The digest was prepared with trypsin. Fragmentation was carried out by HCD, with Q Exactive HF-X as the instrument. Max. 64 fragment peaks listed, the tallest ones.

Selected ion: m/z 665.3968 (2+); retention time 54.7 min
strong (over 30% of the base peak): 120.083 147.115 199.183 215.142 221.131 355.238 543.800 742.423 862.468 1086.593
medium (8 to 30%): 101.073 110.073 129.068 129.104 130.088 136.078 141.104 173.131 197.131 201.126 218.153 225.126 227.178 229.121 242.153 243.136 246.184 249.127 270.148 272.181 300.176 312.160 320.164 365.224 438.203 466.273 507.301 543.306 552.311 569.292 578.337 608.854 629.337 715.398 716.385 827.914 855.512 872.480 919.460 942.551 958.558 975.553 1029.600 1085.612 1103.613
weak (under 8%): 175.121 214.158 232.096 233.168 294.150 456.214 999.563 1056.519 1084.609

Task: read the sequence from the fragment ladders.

Precursor record: m/z 665.3968 | charge 2+ | neutral mass 1328.779 Da.

y ladder from the C-terminus, baseline water + proton = 19.018:
y1 147.115: +128.097 = K
y2 246.184: +99.069 = V
y4 507.301: +261.117 = maybe F + N; order not shown
y5 578.337: +71.036 = A
y6 715.398: +137.061 = H
y7 862.468: +147.070 = F
y8 975.553: +113.085 = L/I
y9 1103.613: +128.060 = Q
The gap from the last y ion to the whole peptide (MH+) is 226.17, which corresponds to tentatively L/I + L/I

Series: b; read from: N-terminus; start: a proton (1.007):
b2 227.178: +226.171 = tentatively L/I + L/I
b3 355.238: +128.060 = Q
b(n) 1084.609: +729.371 = residues not identified by this step
Last b ion to whole peptide (MH+, less water): 227.17 = maybe K + V; order not shown

So far the sequence reads {226.171}QLFHA{261.117}VK, with masses in place of the unread parts. Leu and Ile weigh the same, so both are written L.

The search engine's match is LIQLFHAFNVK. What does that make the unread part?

226.171 = LI (calculated 226.168)
261.117 = FN (calculated 261.111)
Whole peptide: calculated 1328.760 Da, measured 1328.779.

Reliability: 0.99
Fragment assignments:
| m/z | ion |
|---|---|
| 101.073 | imm Q |
| 110.073 | imm H |
| 120.083 | imm F |
| 129.104 | y1-H2O |
| 130.088 | y1-NH3 |
| 147.115 | y1 |
| 199.183 | a2 |
| 214.158 | IQ-CO internal |
| 227.178 | b2 |
| 242.153 | IQ internal |
| 246.184 | y2 |
| 355.238 | b3 |
| 507.301 | y4 |
| 543.800 | y9-NH3^2 |
| 552.311 | y9^2 |
| 578.337 | y5 |
| 608.854 | y10^2 |
| 715.398 | y6 |
| 862.468 | y7 |
| 975.553 | y8 |
| 1084.609 | b9 |
| 1085.612 | b9+i |
| 1086.593 | y9-NH3 |
| 1103.613 | y9 |